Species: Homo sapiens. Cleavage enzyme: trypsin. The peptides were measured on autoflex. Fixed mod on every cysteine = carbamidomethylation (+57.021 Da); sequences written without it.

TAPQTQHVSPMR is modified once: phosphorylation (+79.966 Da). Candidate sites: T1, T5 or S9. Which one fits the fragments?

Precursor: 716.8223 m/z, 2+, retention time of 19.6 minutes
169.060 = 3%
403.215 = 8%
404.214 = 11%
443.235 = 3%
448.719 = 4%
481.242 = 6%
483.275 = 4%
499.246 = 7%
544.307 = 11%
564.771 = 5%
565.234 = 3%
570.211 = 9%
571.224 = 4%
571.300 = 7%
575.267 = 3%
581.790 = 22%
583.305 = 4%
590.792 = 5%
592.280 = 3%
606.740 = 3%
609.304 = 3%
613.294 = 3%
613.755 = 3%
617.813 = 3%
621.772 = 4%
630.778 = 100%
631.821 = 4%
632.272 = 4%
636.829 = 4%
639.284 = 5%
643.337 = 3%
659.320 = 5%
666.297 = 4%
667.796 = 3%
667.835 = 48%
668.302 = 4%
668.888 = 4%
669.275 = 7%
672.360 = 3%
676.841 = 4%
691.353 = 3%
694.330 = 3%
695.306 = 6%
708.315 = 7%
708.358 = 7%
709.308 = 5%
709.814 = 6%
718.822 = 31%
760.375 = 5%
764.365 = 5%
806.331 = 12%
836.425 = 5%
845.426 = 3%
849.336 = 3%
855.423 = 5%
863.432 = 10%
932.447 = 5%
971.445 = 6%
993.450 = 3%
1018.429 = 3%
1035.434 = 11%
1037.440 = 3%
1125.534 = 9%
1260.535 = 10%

Compatible with y4 at 570.211, y6 at 806.331 and b8 at 863.432: S9. Not compatible: T5. Ion evidence (y10²⁺ at 630.778, y6 at 806.331 and y8 at 1035.434) fits S9, not T1. site: S9 | peptide: TAPQTQHVS(+79.97)PMR.

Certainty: 0.99
Ion assignments: y3 403.215, b5-H2O 481.242, b5 499.246, y4 570.211, y5-H3PO4 571.300, y10-H3PO4²⁺ 581.790, PQTQH internal 592.280, b6-H2O 609.304, y10-H2O²⁺ 621.772, y10²⁺ 630.778, y11²⁺ 666.297, p-H3PO4²⁺ 667.835, y5 669.275, PQTQHV internal 691.353, p-NH3²⁺ 708.315, y6-H3PO4 708.358, b7 764.365, y6 806.331, y7-H3PO4 836.425, b8-H2O 845.426, b8 863.432, b9-H3PO4 932.447, y8-NH3 1018.429, y8 1035.434, y10 1260.535